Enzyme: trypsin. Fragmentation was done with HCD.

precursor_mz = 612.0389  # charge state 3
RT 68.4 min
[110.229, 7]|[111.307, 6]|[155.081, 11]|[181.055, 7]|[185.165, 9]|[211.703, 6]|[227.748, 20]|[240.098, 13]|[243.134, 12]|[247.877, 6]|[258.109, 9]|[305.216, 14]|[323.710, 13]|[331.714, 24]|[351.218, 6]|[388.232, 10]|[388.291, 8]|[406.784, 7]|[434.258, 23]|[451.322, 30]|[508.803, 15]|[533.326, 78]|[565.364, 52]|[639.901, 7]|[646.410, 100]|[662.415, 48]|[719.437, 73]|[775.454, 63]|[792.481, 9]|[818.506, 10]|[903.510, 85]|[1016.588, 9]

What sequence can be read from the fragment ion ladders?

A neutral mass of 1833.095 Da follows from the precursor at m/z 612.0389 with charge 3+.

y-ion series, C-terminus onward, starting at 19.018 (water plus a proton):
y1 451.322: +432.304 = K(+304.21)
y2 565.364: +114.042 = N
y3 662.415: +97.051 = P
y4 719.437: +57.022 = G
y5 818.506: +99.069 = V
The whole peptide (MH+) lies 1015.60 above the last y ion, matching an unread stretch

b ions read from the N-terminal end; the starting point is a proton (1.007):
b1 434.258: +433.251 = E with the terminal +304.21
b2 533.326: +99.068 = V
b3 646.410: +113.084 = L/I
b4 775.454: +129.044 = E
b5 903.510: +128.056 = Q
b6 1016.588: +113.078 = L/I

The assignment is [TMTpro]-EVLEQLVGPNK[TMTpro], and calculation gives its mass as 1833.086 Da. Note that the steps do not separate L from I.

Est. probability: 99%
Peak identities: 451.322 (y1) | 565.364 (y2) | 662.415 (y3) | 331.714 (y3^2) | 719.437 (y4) | 818.506 (y5) | 434.258 (b1) | 533.326 (b2) | 646.410 (b3) | 775.454 (b4) | 903.510 (b5) | 1016.588 (b6) | 155.081 (GP internal) | 240.098 (EQ-H2O internal) | 243.134 (LE internal) | 258.109 (EQ internal) | 305.216 (whole tag)